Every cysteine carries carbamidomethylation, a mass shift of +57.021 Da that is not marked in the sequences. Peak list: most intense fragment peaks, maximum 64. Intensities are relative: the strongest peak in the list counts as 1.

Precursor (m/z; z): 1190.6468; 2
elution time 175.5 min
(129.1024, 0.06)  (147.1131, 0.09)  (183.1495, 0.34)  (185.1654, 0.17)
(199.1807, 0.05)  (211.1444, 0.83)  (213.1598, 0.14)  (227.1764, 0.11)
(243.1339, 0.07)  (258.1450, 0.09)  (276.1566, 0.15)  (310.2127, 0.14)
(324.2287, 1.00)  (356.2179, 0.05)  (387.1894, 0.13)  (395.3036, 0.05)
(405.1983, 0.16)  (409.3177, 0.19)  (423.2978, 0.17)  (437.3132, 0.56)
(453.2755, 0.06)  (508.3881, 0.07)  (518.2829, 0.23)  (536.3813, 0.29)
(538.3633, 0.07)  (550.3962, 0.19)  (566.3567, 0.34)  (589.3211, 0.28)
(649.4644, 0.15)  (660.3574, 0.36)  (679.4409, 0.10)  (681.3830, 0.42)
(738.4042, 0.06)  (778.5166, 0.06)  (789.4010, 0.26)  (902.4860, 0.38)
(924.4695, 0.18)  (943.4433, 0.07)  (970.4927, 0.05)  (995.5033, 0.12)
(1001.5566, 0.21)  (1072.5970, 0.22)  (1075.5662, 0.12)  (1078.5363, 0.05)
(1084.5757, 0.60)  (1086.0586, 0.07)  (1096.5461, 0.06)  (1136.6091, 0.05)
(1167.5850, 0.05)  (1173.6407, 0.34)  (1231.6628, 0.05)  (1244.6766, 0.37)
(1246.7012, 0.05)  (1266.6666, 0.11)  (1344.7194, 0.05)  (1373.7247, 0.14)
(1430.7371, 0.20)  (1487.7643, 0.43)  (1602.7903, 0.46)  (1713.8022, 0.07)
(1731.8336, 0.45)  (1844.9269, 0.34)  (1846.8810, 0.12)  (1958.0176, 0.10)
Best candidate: LVPLLLEDGGEATAVLEAALEEK
Assignment confidence: firm, 99%
Elemental formula: C106H178N24O37; Precursor mass error: +0.2 ppm; Matched intensity: 86%; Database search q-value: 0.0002; Protein: Dynein heavy chain, cytosolic (DYNC1H1, F1NKL4); Residues whose order the peaks leave open: L1-V2
Assigned peaks:
internal PLL: 324.2287
internal PL: 211.1444
y21++: 1084.5757
internal PLLL: 437.3132
y16: 1602.7903
y17: 1731.8336
y15: 1487.7643
internal PLLLED: 681.3830
y8: 902.4860
y12: 1244.6766
y6: 660.3574
internal PLLLE: 566.3567
internal PL-CO: 183.1495
y11: 1173.6407
y18: 1844.9269
b5: 536.3813
y5: 589.3211
y7: 789.4010
y4: 518.2829
y10: 1072.5970
y9: 1001.5566
y14: 1430.7371
b4: 423.2978
a2: 185.1654
y3: 405.1983
b6: 649.4644
y2: 276.1566
b3: 310.2127
y13: 1373.7247
b2: 213.1598
y3-H2O: 387.1894
y21-H2O++: 1075.5662
internal LL: 227.1764
y19: 1958.0176
y1: 147.1131
y2-H2O: 258.1450
internal LE: 243.1339
a5: 508.3881
y1-H2O: 129.1024
b7: 778.5166
internal LL-CO: 199.1807
y19-H2O++: 970.4927
internal LLE: 356.2179
a4: 395.3036

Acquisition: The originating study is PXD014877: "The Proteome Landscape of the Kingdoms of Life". The sample was digested using trypsin. MS2 spectra: HCD, acquired on Q Exactive.